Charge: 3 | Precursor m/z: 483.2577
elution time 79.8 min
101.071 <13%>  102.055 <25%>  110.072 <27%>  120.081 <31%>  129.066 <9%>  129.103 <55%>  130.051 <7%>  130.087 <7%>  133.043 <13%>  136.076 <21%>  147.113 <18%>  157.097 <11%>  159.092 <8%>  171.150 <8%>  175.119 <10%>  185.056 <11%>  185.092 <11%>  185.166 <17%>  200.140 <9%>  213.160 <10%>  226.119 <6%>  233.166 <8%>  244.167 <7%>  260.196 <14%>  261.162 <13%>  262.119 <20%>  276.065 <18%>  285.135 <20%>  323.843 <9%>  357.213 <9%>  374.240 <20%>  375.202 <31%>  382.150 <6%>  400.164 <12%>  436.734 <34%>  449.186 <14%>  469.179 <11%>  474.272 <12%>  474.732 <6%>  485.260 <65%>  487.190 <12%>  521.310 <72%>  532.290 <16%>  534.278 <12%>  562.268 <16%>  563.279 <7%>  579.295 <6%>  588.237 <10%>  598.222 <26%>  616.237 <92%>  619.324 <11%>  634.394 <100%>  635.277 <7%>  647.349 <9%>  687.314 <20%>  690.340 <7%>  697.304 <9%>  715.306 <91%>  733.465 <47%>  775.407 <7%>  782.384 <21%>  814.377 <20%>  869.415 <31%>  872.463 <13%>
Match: HFDSEVVLFNIK (prob. 0.99)
Calculated mass: 1446.7507 Da
Error: +0.4 ppm
Matched intensity: 63%
Backbone bonds with an ion: 10 of 11
Neutral mass: 1446.751 Da
Residues the ladder does not order: H1-F2
Interpreted peaks: 102.055 is Imm-E, 110.072 is Imm-H, 120.081 is Imm-F, 129.103 is y1-H2O, 130.087 is y1-NH3, 147.113 is y1, 185.166 is int VL-CO, 213.160 is int VL, 260.196 is y2, 261.162 is y4^2, 262.119 is int FN, 285.135 is b2, 357.213 is y3-NH3, 374.240 is y3, 375.202 is int LFN, 382.150 is b3-H2O, 400.164 is b3, 469.179 is b4-H2O, 474.272 is int VLFN, 487.190 is b4, 521.310 is y4, 598.222 is b5-H2O, 616.237 is b5, 634.394 is y5, 687.314 is a6, 715.306 is b6, 733.465 is y6, 814.377 is b7

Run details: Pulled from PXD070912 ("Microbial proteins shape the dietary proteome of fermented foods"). Experimental condition: material: tempeh; extract: SDS lysate, S-Trap tryptic peptides. Digestion protease: trypsin. Which instrument and fragmentation? Orbitrap Exploris 480 and HCD.